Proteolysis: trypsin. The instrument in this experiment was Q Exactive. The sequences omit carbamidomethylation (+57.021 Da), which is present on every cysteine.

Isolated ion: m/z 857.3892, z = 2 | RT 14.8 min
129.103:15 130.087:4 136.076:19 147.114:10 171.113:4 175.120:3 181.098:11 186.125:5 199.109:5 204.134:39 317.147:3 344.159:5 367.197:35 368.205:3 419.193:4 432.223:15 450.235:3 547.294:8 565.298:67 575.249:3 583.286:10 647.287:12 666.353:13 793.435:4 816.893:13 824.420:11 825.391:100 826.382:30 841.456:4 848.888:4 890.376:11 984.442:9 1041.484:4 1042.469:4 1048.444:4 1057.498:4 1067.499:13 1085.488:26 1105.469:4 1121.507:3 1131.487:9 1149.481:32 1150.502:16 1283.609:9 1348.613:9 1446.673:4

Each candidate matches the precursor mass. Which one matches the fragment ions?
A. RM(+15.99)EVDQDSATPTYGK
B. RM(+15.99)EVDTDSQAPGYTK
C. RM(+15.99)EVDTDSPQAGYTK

Choice A (RM(+15.99)EVDQDSATPTYGK).

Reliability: confident, 99%
Annotated peaks: y1-H2O (129.103), y1-NH3 (130.087), imm Y (136.076), y1 (147.114), internal TP-CO (171.113), internal TP-H2O (181.098), y2-H2O (186.125), internal TP (199.109), y2 (204.134), y3 (367.197), internal PTYG (419.193), y4-H2O (450.235), y5-H2O (547.294), y5 (565.298), b10^2 (575.249), b5-CH4SO (583.286), b5 (647.287), y6 (666.353), y8 (824.420), parent-NH3^2 (848.888), b7 (890.376), b9-CH4SO (984.442), b9 (1048.444), y10 (1067.499), b10-CH4SO (1085.488), b10-H2O (1131.487), b10 (1149.481)